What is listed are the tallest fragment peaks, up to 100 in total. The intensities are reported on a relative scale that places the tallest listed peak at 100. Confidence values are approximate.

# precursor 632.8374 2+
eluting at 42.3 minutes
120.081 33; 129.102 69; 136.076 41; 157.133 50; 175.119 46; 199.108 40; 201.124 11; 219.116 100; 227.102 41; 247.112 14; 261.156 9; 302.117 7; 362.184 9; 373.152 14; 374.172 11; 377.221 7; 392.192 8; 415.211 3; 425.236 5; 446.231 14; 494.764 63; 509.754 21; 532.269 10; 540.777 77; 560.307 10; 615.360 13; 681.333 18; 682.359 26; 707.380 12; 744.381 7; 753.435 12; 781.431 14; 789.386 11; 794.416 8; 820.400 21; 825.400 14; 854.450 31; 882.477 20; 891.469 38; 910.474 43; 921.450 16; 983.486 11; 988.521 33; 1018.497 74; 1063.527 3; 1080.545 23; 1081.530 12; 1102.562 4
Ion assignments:
261.156: y2
560.307: y5
707.380: y6
854.450: y7
983.486: y8
1080.545: y9
540.777: y9++
129.102: y1-H2O
1063.527: y9-NH3
532.269: y9-NH3++
157.133: a2
374.172: PEF internal
120.081: F immonium
First choice: ALPEFFNGKNK 0.99
Mods: none; Monoisotopic mass: 1263.6612 Da; Share of listed intensity explained: 30%; Cleavages seen: 6 of 10; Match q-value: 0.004; Neutral mass: 1263.660 Da
Further peaks fit a co-eluting peptide: LRGPSGGGVEPPLSQYQR, charge 3, m/z 633.33; its peaks: y1 175.119, y5 681.333, b8 682.359, b9 781.431, y6 794.416, y7 891.469, b10 910.474, y8 988.521

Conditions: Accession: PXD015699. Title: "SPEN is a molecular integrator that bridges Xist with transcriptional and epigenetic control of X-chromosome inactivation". Sample species: Mus musculus. Conditions of this sample: material: nuclear extract; extract: GFP-trap immunoprecipitate. The proteins had been digested by trypsin. Acquisition: HCD on Q Exactive HF-X.